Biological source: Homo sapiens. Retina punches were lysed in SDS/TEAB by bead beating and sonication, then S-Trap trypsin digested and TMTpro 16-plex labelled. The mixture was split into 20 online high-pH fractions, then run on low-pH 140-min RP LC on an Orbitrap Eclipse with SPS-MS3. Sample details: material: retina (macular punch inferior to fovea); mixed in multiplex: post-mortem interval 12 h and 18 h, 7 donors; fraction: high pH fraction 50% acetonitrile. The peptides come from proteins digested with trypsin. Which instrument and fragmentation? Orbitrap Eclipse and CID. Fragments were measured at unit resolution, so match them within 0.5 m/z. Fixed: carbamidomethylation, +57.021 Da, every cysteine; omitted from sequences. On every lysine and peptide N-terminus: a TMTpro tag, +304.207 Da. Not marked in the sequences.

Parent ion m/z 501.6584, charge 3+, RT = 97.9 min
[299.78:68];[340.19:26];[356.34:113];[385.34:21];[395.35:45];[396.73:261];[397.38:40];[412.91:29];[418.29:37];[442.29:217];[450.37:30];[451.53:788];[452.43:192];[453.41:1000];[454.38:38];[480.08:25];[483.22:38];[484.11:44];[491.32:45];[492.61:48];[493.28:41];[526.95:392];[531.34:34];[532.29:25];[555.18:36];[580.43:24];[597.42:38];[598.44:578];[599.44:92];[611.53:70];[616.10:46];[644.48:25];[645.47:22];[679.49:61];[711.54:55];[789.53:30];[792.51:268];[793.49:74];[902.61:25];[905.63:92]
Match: NIFLLFK (99%)
Elemental formula: C62[13C]14H121N11[15N]4O15
Theoretical neutral mass: 1501.9518 Da
Precursor error: +1.1 ppm
Matched intensity: 80%
Backbone bonds with an ion: 4 of 6
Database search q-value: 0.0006
Neutral mass: 1501.953 Da
Order not fixed by the main ion series: N1-F3
Labelled peaks:
[299.78:68] [y2++];[340.19:26] [?];[356.34:113] [y3++];[385.34:21] [?];[395.35:45] [?];[396.73:261] [b4++];[397.38:40] [?];[412.91:29] [y4++];[418.29:37] [?];[442.29:217] [?];[450.37:30] [?];[451.53:788] [y1];[452.43:192] [y1 isotope];[453.41:1000] [b5++];[454.38:38] [?];[480.08:25] [?];[483.22:38] [?];[484.11:44] [?];[491.32:45] [?];[492.61:48] [?];[493.28:41] [?];[526.95:392] [b6++];[531.34:34] [?];[532.29:25] [?];[555.18:36] [?];[580.43:24] [y2-H2O];[597.42:38] [?];[598.44:578] [y2];[599.44:92] [y2 isotope];[611.53:70] [?];[616.10:46] [?];[644.48:25] [?];[645.47:22] [?];[679.49:61] [b3];[711.54:55] [y3];[789.53:30] [?];[792.51:268] [b4];[793.49:74] [b4 isotope];[902.61:25] [?];[905.63:92] [b5]